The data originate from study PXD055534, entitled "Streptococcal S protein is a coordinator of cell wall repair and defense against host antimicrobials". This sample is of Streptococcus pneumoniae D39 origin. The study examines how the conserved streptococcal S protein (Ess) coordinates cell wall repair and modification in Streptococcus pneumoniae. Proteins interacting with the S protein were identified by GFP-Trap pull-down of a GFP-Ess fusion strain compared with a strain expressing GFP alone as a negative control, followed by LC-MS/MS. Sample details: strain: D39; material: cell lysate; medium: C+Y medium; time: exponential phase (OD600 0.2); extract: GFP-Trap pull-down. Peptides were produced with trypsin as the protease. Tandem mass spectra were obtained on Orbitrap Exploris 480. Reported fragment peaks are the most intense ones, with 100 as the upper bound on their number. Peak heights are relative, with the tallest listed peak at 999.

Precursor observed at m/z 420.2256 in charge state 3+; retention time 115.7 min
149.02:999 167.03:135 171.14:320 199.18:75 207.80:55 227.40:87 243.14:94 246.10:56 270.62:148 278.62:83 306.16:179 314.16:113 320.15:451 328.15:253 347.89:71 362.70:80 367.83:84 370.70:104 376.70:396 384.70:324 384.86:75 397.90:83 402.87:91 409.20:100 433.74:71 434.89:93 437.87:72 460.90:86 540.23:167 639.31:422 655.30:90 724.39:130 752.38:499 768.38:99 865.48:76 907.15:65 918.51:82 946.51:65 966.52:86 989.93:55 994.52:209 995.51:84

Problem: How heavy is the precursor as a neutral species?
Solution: 1257.655 Da, the result of (m/z minus 1.00728) times 3.

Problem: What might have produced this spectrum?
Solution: RDHMVLLEFV [0.99]

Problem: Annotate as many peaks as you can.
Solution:
409.20 b3
540.23 b4
270.62 b4++
639.31 b5
320.15 b5++
752.38 b6
376.70 b6++
865.48 b7
994.52 b8
724.39 a6
966.52 a8

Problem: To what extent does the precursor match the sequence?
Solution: Against the calculated m/z of 420.2253, the error is +0.8 ppm.

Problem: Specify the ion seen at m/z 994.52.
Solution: The annotation at m/z 994.52 is b8, which stands for the first 8 residues (RDHMVLLE), charge 1+.